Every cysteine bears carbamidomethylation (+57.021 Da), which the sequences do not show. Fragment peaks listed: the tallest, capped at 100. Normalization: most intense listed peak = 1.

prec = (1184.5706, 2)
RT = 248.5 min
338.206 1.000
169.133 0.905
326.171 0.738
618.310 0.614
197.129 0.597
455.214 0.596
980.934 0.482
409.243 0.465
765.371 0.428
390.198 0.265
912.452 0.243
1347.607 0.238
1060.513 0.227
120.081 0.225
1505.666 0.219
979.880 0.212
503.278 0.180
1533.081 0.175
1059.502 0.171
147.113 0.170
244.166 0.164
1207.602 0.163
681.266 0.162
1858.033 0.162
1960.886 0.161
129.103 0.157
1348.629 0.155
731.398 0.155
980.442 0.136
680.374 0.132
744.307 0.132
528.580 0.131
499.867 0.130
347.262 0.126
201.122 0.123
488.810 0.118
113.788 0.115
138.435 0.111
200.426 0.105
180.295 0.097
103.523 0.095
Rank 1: [Gln->pyro-Glu]-QILAPVEESACQFFFDLNEK
Conf.: 90%
Molecular formula: C108H158N24O34S
Precursor mass error: +7.3 ppm
Bond coverage: 11 of 19
Source protein: CWF19-like protein 1 (CWF19L1, Q69YN2)
Protein's organism: Homo sapiens
Precursor neutral mass: 2367.127 Da
Order taken from the database: Q1-L3, P5-E8, S9-A10, C11-Q12, N18-E19
Interpreted peaks: 147.113 is y1 +K, 390.198 is y3 +NE, 503.278 is y4 +L, 618.310 is y5 +D, 765.371 is y6 +F, 912.452 is y7 +F, 1059.502 is y8 +F, 1347.607 is y10 +CQ, 1505.666 is y12 +SA, 980.442 is y16^2, 338.206 is b3 +[Gln->pyro-Glu]-QIL, 409.243 is b4 +A, 129.103 is y1-H2O, 1960.886 is b17-H2O, 197.129 is a2, 326.171 is internal PVE, 455.214 is internal PVEE, 120.081 is immonium F, 1060.513 is y8 M+1

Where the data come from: The sample was prepared from Homo sapiens. The sample: material: cell line; strain: DOV13. Enzymatic digestion was performed using trypsin. Fragmentation by HCD.